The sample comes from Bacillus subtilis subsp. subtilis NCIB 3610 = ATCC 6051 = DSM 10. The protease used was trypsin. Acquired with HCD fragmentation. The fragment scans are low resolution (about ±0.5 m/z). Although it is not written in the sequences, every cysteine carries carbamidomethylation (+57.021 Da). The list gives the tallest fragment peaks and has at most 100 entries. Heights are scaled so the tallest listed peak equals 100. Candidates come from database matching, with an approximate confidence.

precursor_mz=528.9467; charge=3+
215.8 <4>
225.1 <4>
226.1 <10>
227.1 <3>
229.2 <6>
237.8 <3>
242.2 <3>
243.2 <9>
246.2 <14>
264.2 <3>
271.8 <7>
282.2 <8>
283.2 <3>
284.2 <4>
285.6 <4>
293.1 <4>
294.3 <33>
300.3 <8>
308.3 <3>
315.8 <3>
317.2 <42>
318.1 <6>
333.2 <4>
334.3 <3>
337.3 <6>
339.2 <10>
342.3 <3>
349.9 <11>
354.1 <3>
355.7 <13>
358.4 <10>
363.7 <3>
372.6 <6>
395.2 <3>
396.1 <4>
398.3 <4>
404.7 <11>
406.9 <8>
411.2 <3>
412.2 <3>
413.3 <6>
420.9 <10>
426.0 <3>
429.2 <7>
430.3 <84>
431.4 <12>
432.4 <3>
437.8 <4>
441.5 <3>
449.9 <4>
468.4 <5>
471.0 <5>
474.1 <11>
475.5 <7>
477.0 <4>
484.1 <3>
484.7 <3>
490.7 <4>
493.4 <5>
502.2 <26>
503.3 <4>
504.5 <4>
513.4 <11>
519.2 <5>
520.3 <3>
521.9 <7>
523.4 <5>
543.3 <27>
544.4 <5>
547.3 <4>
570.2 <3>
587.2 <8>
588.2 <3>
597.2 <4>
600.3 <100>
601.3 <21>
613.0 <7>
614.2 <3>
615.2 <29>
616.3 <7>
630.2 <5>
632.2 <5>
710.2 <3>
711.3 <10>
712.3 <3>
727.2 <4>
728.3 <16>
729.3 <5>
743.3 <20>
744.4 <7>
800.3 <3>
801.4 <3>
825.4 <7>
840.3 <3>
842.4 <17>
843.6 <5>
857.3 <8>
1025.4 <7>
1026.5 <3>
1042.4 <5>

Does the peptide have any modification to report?
Negative.

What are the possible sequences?
#1 GSHGYIQNQGLLAAR: 99%

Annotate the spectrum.
m/z 246.2: y2
m/z 317.2: y3
m/z 430.3: y4
m/z 543.3: y5
m/z 600.3: y6
m/z 728.3: y7
m/z 842.4: y8
m/z 282.2: b3
m/z 339.2: b4
m/z 502.2: b5
m/z 615.2: b6
m/z 743.3: b7
m/z 857.3: b8
m/z 1042.4: b10
m/z 474.1: a5
m/z 431.4: y4 isotope
m/z 503.3: b5 isotope
m/z 544.4: y5 isotope
m/z 601.3: y6 isotope
m/z 616.3: b6 isotope
m/z 729.3: y7 isotope
m/z 744.4: b7 isotope
m/z 843.6: y8 isotope

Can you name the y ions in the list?
y2, y3, y4, y5, y6, y7 and y8.

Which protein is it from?
Putative aspartate aminotransferase YhdR (yhdR, O07587), residues 66 to 80.

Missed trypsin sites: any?
No, none.

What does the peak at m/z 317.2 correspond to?
For m/z 317.2, the assignment is y3: the last 3 residues (AAR), charge 1+.